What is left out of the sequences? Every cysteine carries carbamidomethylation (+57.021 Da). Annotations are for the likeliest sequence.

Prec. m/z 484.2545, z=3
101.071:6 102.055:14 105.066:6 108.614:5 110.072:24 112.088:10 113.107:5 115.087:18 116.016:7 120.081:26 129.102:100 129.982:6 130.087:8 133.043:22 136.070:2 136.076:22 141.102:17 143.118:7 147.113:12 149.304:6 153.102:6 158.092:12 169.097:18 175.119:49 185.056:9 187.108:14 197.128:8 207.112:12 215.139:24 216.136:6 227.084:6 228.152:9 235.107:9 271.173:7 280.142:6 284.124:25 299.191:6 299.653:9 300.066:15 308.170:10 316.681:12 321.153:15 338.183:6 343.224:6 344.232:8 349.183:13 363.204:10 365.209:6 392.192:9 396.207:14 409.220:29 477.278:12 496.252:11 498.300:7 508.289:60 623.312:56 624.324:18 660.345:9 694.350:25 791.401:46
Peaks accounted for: y1 +R = 175.119; y2 +Y = 338.183; y3 +A = 409.220; y4 +V = 508.289; y5 +D = 623.312; y6 +A = 694.350; y7 +P = 791.401; y7²⁺ = 396.207; b2 +KS = 216.136; b3 +K = 344.232; b6 +GVC = 660.345; y1-NH3 = 158.092; y2-NH3 = 321.153; y3-NH3 = 392.192; internal-PAD = 284.124; immonium R-NH3 = 112.088; immonium C(cam) = 133.043; immonium Y = 136.076
Candidate: KSKGVCPADVAYR (0.99)
PTMs: only the fixed ones
Elemental formula: C62H103N19O19S
Monoisotopic mass: 1449.7398 Da
Precursor error: +1.3 ppm
Cleavages seen: 9 of 12
Neutral mass: 1449.742 Da

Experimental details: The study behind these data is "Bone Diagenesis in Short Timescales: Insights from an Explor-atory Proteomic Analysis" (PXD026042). The sample material stems from Rattus rattus. Sample details: material: limb bone; extract: acid-insoluble guanidine hydrochloride extract. Protease used: trypsin. What were the spectra measured on? Q Exactive HF.